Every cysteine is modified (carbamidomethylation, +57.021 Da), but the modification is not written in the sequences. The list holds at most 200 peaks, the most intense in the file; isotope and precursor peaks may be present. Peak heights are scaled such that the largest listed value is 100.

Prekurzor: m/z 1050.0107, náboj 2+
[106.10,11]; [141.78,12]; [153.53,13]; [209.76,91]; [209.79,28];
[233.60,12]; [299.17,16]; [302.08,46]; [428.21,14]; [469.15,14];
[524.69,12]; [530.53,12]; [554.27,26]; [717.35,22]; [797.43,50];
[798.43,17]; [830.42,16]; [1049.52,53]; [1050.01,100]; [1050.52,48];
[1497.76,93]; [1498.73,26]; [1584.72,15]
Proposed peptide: AVQESSPEELAQLYGNHAR
How sure: 0.90
Could also be: n/a
Modifications: none; Molecular formula: C89H139N27O32; Error: -0.5 ppm; Explained intensity: 47%; From protein: ATP-dependent DNA helicase (BSQ49_01095, A0A3S6QM28); Position in protein: 408-426; Measured neutral mass: 2098.007 Da; Residues whose order the peaks leave open: A1-Q3, P7-Q12, G15-R19
Peaks accounted for:
1050.01 p 2+
1497.76 y13
1050.52 p 2+ isotope
554.27 y5
717.35 y6
299.17 b3
830.42 y7
1584.72 b15-H2O
428.21 b4

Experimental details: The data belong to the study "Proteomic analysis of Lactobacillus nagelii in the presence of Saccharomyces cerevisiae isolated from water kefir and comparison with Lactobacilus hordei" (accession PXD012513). The sample: organism: Liquorilactobacillus hordei; strain: TMW 1.1822; material: whole culture cells; treatment: none (single culture); time: 10 hour; medium: water kefir medium. Proteins were subjected to digestion with trypsin. Fragmentation was carried out by HCD, with Q Exactive HF as the instrument.